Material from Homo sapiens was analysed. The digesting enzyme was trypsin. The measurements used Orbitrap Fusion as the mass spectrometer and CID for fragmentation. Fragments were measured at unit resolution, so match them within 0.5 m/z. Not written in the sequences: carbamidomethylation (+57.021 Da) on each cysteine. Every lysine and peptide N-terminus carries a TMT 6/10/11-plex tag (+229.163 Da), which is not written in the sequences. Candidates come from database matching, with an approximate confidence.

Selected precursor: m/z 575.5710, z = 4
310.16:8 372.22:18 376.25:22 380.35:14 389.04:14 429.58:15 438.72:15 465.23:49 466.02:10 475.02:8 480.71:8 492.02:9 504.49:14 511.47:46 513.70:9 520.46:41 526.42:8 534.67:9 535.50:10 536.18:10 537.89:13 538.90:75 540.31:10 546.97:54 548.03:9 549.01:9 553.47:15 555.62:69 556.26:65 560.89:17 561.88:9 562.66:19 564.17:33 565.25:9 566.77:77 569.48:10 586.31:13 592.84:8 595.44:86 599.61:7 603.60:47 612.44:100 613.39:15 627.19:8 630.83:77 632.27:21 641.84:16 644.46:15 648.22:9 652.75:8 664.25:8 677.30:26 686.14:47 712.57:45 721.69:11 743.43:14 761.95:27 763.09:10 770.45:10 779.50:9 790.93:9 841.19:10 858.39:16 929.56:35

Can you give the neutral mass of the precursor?
2298.255 Da; that is (m/z − 1.00728) times 4.

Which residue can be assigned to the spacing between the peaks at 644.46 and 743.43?
The residue mass of valine (V) is 99.07, which matches the gap of 98.97.

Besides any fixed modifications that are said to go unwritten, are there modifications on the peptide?
No, none to report.

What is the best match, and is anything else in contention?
{"VLSDVDAFIAYVGTDQK": "99%"}

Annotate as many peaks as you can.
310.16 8 ?
372.22 18 ?
376.25 22 y1
380.35 14 ?
389.04 14 ?
429.58 15 ?
438.72 15 ?
465.23 49 ?
466.02 10 ?
475.02 8 ?
480.71 8 ?
492.02 9 ?
504.49 14 y2
511.47 46 ?
513.70 9 ?
520.46 41 y7++
526.42 8 ?
534.67 9 ?
535.50 10 ?
536.18 10 ?
537.89 13 ?
538.90 75 b8++
540.31 10 ?
546.97 54 ?
548.03 9 ?
549.01 9 ?
553.47 15 ?
555.62 69 y8++
556.26 65 ?
560.89 17 ?
561.88 9 ?
562.66 19 ?
564.17 33 ?
565.25 9 ?
566.77 77 ?
569.48 10 ?
586.31 13 ?
592.84 8 ?
595.44 86 b9++
599.61 7 ?
603.60 47 ?
612.44 100 y9++
613.39 15 ?
627.19 8 ?
630.83 77 b10++
632.27 21 ?
641.84 16 ?
644.46 15 b4
648.22 9 ?
652.75 8 ?
664.25 8 ?
677.30 26 ?
686.14 47 y10++
712.57 45 b11++
721.69 11 y11++
743.43 14 b5
761.95 27 b12++
763.09 10 ?
770.45 10 ?
779.50 9 ?
790.93 9 ?
841.19 10 b14++
858.39 16 b6 or y6-H2O
929.56 35 b7 or y15++